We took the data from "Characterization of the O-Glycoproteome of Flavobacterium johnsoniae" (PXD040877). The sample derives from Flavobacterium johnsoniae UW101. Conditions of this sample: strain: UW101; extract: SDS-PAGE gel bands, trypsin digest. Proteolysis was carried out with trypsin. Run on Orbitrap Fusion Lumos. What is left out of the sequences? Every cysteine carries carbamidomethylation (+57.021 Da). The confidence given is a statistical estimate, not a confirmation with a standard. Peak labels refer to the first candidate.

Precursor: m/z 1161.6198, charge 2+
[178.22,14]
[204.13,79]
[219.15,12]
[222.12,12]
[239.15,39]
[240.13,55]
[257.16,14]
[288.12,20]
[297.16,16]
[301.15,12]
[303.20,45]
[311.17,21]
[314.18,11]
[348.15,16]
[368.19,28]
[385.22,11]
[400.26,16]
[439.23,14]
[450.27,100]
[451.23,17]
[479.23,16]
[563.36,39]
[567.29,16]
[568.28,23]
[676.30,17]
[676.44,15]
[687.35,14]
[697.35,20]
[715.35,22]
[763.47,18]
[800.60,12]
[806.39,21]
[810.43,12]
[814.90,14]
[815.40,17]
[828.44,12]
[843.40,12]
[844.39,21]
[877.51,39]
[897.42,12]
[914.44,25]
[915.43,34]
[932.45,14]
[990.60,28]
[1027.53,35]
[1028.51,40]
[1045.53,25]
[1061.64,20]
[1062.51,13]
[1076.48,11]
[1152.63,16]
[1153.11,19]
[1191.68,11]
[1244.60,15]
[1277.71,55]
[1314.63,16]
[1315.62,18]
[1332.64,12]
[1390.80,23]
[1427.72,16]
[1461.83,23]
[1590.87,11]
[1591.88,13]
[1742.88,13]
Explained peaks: 204.13 y2, 303.20 y3, 450.27 y4, 563.36 y5, 676.44 y6, 763.47 y7, 877.51 y9, 990.60 y10, 1061.64 y11, 1277.71 y13, 1390.80 y14, 1461.83 y15, 1590.87 y16, 257.16 b2, 314.18 b3, 385.22 b4, 932.45 b9, 1045.53 b10, 1332.64 b13, 239.15 b2-H2O, 240.13 b2-NH3, 297.16 b3-NH3, 368.19 b4-NH3, 439.23 b5-NH3, 567.29 b6-H2O, 568.28 b6-NH3, 715.35 b7-NH3, 843.40 b8-H2O, 844.39 b8-NH3, 914.44 b9-H2O, 1027.53 b10-H2O, 1028.51 b10-NH3, 1314.63 b13-H2O, 1315.62 b13-NH3, 1427.72 b14-H2O, 814.90 b17-H2O++, 1153.11 prec-NH3++, 288.12 internal-SEA, 348.15 internal-AEF, 815.40 b17-H2O++ isotope, 1591.88 y16 isotope
Proposed sequence: QKGAAEFEAISEALGGSLIFVGK
Estimated probability: 0.99
PTMs: none | Chemical formula: C105H168N26O33 | Calculated mass: 2321.2267 Da | Mass error: -0.7 ppm | Share of listed intensity explained: 75% | Backbone bonds with an ion: 16 of 22 | From protein: Hypothetical lipoprotein (Fjoh_3180, A5FF18) | Residues: 383-405 | Order not fixed by the main ion series: Q1-K2, A5-F7, S11-E12, G22-K23